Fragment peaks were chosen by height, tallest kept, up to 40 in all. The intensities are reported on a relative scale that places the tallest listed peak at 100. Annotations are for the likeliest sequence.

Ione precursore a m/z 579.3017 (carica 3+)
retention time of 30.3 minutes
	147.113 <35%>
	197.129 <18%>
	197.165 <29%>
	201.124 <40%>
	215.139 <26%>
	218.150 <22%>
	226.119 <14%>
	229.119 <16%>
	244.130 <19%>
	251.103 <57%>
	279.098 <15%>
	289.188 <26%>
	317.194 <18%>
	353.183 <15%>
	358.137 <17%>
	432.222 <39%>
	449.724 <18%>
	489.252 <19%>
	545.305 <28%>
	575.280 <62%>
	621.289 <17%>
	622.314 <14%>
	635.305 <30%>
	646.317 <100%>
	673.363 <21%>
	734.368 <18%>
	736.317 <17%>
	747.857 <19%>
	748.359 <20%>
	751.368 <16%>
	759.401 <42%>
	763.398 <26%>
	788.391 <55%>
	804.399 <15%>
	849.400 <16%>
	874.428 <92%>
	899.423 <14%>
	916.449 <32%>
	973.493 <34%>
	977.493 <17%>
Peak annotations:
  147.11 y_1
  218.15 y_2
  289.19 y_3
  575.28 y_6
  646.32 y_7
  759.40 y_8
  874.43 y_9
  973.49 y_10
  747.86 y_14^2
  804.40 y_15^2
  635.31 b_5
  763.40 b_6
  977.49 b_8
  489.25 b_8^2
  201.12 y_2-NH3
  751.37 b_14-NH3^2
  229.12 ID internal
  244.13 DK internal
  251.10 DY-CO internal
  279.10 DY internal
  358.14 AGND internal
  748.36 y_14^2 isotope
What it could be:
1. KIDYDKVDIAGNDAAK | near certain, 99%
PTMs: none | Theoretical neutral mass: 1734.8788 Da | Explained intensity: 64% | Residues the ladder does not order: D3-D5, G11-D13

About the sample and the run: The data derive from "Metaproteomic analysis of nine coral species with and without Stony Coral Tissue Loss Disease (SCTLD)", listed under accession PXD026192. Experimental condition: organism: Pseudodiploria clivosa; material: coral nubbin (tissue with skeleton). The proteins had been digested by trypsin. These spectra were measured on Orbitrap Fusion Lumos.